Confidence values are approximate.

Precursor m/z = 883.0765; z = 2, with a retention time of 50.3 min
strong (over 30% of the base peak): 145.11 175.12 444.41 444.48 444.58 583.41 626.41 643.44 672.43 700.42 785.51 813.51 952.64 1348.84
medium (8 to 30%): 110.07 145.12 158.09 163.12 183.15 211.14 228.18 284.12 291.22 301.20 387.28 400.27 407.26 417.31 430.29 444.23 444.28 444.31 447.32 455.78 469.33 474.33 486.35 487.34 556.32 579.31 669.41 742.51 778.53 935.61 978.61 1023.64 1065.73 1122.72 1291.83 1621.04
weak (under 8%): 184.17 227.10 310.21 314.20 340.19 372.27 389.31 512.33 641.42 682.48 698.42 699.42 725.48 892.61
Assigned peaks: y1 = 175.12, y2 = 447.32, y4 = 643.44, y5 = 742.51, y7 = 952.64, y8 = 1065.73, y10 = 1291.83, y11 = 1348.84, b1 = 417.31, b2 = 474.33, b4 = 700.42, b5 = 813.51, b6++ = 455.78, b7 = 1023.64, b7++ = 512.33, b8 = 1122.72, y1-NH3 = 158.09, y2-NH3 = 430.29, y4-NH3 = 626.41, y5-NH3 = 725.48, y7-NH3 = 935.61, a1 = 389.31, a4 = 672.43, a5 = 785.51, internal-LP-CO = 183.15, internal-LP = 211.14, internal-PE = 227.10, internal-GPE = 284.12, internal-PLV = 310.21, internal-PEL = 340.19, internal-VK[+144.1021] = 372.27, internal-PLVP = 407.26, internal-PVK[+144.1021] = 469.33, internal-PLVPVK[+144.1021] = 778.53, tag ion = 145.11
ID: [+144.1021]-K[+144.1021]GPELPLVPVK[+144.1021]R
Posterior probability: 0.99
Modifications: an iTRAQ 4-plex tag on the N-terminus, an iTRAQ 4-plex tag on K1 and an iTRAQ 4-plex tag on K11 | Formula: C74[13C]9H145N20[15N]3O18 | Calculated mass: 1764.1351 Da | Matched intensity: 62% | Cleavages seen: 9 of 11 | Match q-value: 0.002 | Protein's organism: Homo sapiens | Measured neutral mass: 1764.138 Da | Order not fixed by the main ion series: P3-E4, P9-V10

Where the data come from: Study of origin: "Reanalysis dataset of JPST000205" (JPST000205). The analysed material came from Homo sapiens. Sample conditions: strain: HCT116; material: cells; health: colorectal cancer; itraq mix: metastatic clone (116, 117) vs non-metastatic parent clone (114, 115). Protein digestion was performed with trypsin. The peptides were measured on LTQ Orbitrap Velos.